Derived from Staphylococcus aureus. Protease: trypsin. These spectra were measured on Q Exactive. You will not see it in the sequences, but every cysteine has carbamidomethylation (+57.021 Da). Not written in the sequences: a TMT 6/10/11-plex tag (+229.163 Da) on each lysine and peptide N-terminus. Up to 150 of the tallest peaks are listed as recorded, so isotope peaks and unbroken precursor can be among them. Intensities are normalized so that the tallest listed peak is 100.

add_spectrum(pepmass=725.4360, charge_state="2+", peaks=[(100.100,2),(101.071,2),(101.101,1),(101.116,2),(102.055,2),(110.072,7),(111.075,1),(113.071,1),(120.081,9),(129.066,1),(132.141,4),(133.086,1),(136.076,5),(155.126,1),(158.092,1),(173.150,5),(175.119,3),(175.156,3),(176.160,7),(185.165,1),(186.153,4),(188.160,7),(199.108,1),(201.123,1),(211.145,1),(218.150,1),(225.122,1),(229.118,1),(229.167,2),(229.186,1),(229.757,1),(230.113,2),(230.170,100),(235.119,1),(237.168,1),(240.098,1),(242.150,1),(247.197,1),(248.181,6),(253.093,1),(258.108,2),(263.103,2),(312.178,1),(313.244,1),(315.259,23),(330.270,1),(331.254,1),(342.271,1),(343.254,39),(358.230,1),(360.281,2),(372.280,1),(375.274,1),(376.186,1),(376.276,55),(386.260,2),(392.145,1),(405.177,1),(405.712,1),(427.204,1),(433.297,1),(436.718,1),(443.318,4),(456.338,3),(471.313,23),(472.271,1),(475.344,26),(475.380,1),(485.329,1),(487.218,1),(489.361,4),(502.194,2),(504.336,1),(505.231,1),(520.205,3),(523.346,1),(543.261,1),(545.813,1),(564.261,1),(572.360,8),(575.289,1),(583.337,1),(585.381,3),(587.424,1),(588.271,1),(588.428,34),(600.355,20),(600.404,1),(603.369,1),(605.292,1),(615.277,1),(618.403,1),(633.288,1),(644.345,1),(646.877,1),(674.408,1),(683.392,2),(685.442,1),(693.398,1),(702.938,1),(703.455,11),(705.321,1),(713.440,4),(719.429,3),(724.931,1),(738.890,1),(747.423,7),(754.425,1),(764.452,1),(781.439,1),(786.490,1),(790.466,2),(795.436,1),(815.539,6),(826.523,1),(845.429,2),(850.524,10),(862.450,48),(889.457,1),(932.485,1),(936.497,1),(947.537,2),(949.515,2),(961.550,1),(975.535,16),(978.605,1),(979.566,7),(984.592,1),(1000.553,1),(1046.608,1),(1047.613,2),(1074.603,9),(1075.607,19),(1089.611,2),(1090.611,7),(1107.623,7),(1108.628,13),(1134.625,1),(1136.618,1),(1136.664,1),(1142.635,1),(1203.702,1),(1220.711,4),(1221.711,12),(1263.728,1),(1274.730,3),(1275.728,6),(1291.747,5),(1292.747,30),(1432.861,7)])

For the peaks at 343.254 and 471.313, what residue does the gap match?
They sit 128.059 apart, and that matches glutamine (Q) (residue mass 128.059).

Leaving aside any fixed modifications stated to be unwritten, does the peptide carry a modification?
None to report.

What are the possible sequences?
LQEFDIVK
Match probability: 0.90

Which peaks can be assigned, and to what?
101.071: imm Q
102.055: imm E
120.081: imm F
201.123: int DI-CO
229.118: int DI
230.113: int QE-CO
230.170: tag ion
240.098: int QE-H2O
258.108: int QE
263.103: int FD
315.259: a1
343.254: b1
376.186: int FDI
376.276: y1
392.145: int EFD
405.177: int QEF
443.318: a2
471.313: b2
475.344: y2
505.231: int EFDI
520.205: int QEFD
572.360: a3
588.428: y3
600.355: b3
685.442: y4-H2O
703.455: y4
719.429: a4
747.423: b4
845.429: b5-NH3
850.524: y5
862.450: b5
947.537: a6
961.550: y6-H2O
975.535: b6
979.566: y6
1046.608: a7
1074.603: b7
1089.611: y7-H2O
1107.623: y7

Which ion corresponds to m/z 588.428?
For m/z 588.428, the assignment is y3: the last 3 residues (IVK), charge 1+.

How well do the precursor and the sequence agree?
Computed m/z 725.4395, giving -4.8 ppm error.